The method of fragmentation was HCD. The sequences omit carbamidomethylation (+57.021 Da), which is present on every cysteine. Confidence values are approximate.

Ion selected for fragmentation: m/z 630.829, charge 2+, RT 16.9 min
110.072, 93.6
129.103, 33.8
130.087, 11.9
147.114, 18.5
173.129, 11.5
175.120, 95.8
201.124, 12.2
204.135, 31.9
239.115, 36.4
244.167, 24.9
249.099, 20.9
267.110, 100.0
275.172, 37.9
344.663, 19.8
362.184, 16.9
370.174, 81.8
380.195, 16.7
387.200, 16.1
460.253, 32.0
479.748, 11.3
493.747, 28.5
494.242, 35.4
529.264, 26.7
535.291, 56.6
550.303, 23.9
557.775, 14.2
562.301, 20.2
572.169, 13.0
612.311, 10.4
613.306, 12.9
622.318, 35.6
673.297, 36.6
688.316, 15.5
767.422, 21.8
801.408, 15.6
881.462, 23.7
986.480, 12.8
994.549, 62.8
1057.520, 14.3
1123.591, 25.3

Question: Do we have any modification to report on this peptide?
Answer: None.

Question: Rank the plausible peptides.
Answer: HEINHGIGQAGK [almost certain, 99%]

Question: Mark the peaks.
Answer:
m/z 110.072: immonium H
m/z 129.103: y1-18
m/z 130.087: y1-17
m/z 147.114: y1
m/z 204.135: y2
m/z 239.115: a2
m/z 249.099: b2-18
m/z 267.110: b2
m/z 275.172: y3
m/z 344.663: b6(2+)
m/z 362.184: b3-18
m/z 380.195: b3
m/z 460.253: y5
m/z 493.747: b9(2+)
m/z 494.242: b4
m/z 529.264: b10(2+)
m/z 557.775: b11(2+)
m/z 562.301: y11(2+)
m/z 622.318: precursor-17(2+)
m/z 688.316: b6
m/z 767.422: y8
m/z 801.408: b7
m/z 881.462: y9
m/z 986.480: b9
m/z 994.549: y10
m/z 1057.520: b10
m/z 1123.591: y11